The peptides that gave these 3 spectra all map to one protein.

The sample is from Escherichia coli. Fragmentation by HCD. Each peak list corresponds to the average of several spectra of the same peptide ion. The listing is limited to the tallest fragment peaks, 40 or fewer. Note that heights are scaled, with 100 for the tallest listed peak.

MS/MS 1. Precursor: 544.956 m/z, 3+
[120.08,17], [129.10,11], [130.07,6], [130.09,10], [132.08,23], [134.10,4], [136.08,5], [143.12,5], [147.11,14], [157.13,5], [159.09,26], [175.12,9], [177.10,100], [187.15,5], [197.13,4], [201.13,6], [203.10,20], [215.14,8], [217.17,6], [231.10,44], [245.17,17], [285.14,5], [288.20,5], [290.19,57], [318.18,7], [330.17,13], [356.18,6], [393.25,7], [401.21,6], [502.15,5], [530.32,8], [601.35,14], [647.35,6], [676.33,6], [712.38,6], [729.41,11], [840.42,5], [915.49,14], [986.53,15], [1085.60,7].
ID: [+57.0215]-FITEVAWQAHFVK
Certainty: firm, 98%
Alternatives: n/a
Peak assignments: 120.08 F immonium, 129.10 y(1)-H2O, 130.09 y(1)-NH3, 147.11 y(1), 159.09 W immonium, 177.10 a(1), 187.15 int. IT-CO, 197.13 y(3)++, 203.10 int. TE-CO, 215.14 int. IT, 231.10 int. TE, 285.14 int. HF, 290.19 a(2), 318.18 b(2), 330.17 int. TEV, 356.18 int. AHF, 393.25 y(3), 401.21 int. TEVA, 530.32 y(4), 601.35 y(5), 647.35 b(5), 712.38 y(6)-NH3, 729.41 y(6), 915.49 y(7), 986.53 y(8), 1085.60 y(9)

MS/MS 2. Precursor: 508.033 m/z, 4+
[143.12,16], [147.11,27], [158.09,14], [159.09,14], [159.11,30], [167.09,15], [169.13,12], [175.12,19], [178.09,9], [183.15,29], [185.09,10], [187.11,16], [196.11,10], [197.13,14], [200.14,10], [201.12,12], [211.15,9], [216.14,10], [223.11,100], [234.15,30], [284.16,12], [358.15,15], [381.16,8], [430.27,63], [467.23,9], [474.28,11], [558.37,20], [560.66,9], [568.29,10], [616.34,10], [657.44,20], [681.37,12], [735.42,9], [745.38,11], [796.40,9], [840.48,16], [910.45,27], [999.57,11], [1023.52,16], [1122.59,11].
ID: VSYPIYH[+57.0215]IDNIVKPVSK
Certainty: good, 95%
Alternatives: n/a
Peak assignments: 147.11 y(1), 159.11 a(2), 187.11 b(2), 216.14 y(2)-H2O, 234.15 y(2), 284.16 int. PVS, 430.27 y(4), 558.37 y(5), 560.66 y(14)+++, 568.29 int. PIYH[+57.0215], 657.44 y(6), 735.42 y(12)++, 796.40 int. PIYH[+57.0215]ID, 840.48 y(14)++, 999.57 y(9)

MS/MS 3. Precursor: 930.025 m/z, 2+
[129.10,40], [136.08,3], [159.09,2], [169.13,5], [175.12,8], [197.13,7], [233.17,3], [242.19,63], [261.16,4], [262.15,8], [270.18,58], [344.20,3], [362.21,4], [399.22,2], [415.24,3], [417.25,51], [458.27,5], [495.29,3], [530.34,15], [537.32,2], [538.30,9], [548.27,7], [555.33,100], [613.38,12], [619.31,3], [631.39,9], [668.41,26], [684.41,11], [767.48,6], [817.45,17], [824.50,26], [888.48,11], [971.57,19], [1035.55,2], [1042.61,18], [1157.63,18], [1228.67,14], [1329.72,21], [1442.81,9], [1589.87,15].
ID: [+57.0215]-VIFLTADAFGVLPPVSR
Certainty: firm, 99%
Alternatives: n/a
Peak assignments: 129.10 a(1), 169.13 int. PV-CO, 175.12 y(1), 197.13 int. PV, 233.17 int. IF-CO, 242.19 a(2), 261.16 int. IF, 262.15 y(2), 270.18 b(2), 344.20 y(3)-NH3, 362.21 int. FLT, 417.25 b(3), 458.27 y(4), 530.34 b(4), 537.32 y(5)-H2O, 538.30 y(5)-NH3, 555.33 y(5), 613.38 b(5)-H2O, 631.39 b(5), 668.41 y(6), 684.41 b(6)-H2O, 767.48 y(7), 817.45 b(7), 824.50 y(8), 888.48 b(8), 971.57 y(9), 1035.55 b(9), 1042.61 y(10), 1157.63 y(11), 1228.67 y(12), 1329.72 y(13), 1442.81 y(14), 1589.87 y(15)

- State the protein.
  Phosphoenolpyruvate carboxykinase (ATP) (pckA, P22259).

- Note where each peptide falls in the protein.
  FITEVAWQAHFVK (137-149), VSYPIYHIDNIVKPVSK (334-350), VIFLTADAFGVLPPVSR (357-373).

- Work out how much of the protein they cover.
  They cover 9% of the protein, 47 of its 540 residues.